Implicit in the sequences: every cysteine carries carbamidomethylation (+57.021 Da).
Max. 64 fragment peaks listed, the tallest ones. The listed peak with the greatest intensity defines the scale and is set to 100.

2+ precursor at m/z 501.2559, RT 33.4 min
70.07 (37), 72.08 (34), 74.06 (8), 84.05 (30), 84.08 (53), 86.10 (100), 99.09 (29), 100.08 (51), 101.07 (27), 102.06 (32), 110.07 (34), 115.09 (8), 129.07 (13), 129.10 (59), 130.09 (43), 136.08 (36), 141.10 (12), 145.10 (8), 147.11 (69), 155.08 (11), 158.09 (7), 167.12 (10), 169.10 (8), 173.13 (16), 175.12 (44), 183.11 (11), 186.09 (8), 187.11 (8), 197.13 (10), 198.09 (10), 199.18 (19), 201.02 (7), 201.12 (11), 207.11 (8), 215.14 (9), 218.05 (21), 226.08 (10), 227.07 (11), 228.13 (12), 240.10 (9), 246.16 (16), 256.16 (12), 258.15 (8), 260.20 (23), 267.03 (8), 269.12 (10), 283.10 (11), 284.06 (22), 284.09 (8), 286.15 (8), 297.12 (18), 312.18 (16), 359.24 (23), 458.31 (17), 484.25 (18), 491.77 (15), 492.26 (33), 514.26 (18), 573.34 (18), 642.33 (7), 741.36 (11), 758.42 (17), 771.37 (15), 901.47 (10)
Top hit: QDGQDVLAR
Certainty: secure, 99%
Also possible: none in contention
Modifications: none | Formula: C40H68N14O16 | Explained intensity: 31% | Measured neutral mass: 1000.497 Da
Peaks accounted for:
- 175.12: y1
- 246.16: y2
- 359.24: y3
- 458.31: y4
- 573.34: y5
- 758.42: y7
- 158.09: y1-NH3
- 226.08: b2-H2O
- 227.07: b2-NH3
- 283.10: b3-H2O
- 284.09: b3-NH3
- 101.07: a1
- 492.26: prec-H2O++
- 72.08: imm. V
- 84.05: imm. Q-NH3
- 86.10: imm. L/I

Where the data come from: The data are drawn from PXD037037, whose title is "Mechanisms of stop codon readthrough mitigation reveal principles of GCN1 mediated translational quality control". The study's record names Caenorhabditis elegans and Homo sapiens. Digestion: trypsin. Fragmentation was carried out by HCD, with Q Exactive HF as the instrument.